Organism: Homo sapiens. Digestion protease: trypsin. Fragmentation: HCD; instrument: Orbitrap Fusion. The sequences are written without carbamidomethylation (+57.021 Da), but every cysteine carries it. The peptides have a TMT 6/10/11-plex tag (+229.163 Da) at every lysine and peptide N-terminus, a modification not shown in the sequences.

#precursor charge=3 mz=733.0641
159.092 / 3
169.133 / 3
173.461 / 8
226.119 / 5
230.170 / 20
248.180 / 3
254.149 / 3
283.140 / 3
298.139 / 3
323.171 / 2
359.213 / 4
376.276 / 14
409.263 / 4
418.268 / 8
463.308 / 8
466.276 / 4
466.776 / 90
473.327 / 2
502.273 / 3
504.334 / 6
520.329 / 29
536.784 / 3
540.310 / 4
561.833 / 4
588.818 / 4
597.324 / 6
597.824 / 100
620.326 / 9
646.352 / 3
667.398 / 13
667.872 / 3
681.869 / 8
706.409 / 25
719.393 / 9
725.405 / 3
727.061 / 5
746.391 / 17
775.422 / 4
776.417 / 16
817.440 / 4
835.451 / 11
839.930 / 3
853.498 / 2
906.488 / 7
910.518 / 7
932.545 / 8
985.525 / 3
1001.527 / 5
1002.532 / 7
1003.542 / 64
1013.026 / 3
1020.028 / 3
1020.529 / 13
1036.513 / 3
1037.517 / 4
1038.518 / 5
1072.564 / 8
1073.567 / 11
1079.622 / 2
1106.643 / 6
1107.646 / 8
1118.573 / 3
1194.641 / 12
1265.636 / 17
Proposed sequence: EKTN[Deamidated]FDPAEWGSK (confident, 99%)
Modified residues: deamidation on N4; Molecular formula: C91[13C]12H156N19[15N]3O30; Bonds covered: 11 of 12; Source protein: Sperm surface protein Sp17 (SPA17, Q15506); Protein's organism: Homo sapiens
Explained peaks: 159.092 [immonium W], 230.170 [cleaved tag], 298.139 [internal PAE], 359.213 [b1], 376.276 [y1], 409.263 [b3 2+], 463.308 [y2], 466.776 [b4 2+], 502.273 [y7 2+], 520.329 [y3], 540.310 [b5 2+], 588.818 [b6-H2O 2+], 597.824 [b6 2+], 646.352 [b7 2+], 681.869 [b8 2+], 706.409 [y4], 727.061 [prec-H2O 3+], 746.391 [b9 2+], 817.440 [y5-H2O], 835.451 [y5], 906.488 [y6], 932.545 [b4], 985.525 [y7-H2O], 1003.542 [y7], 1079.622 [b5], 1118.573 [y8], 1194.641 [b6], 1265.636 [y9]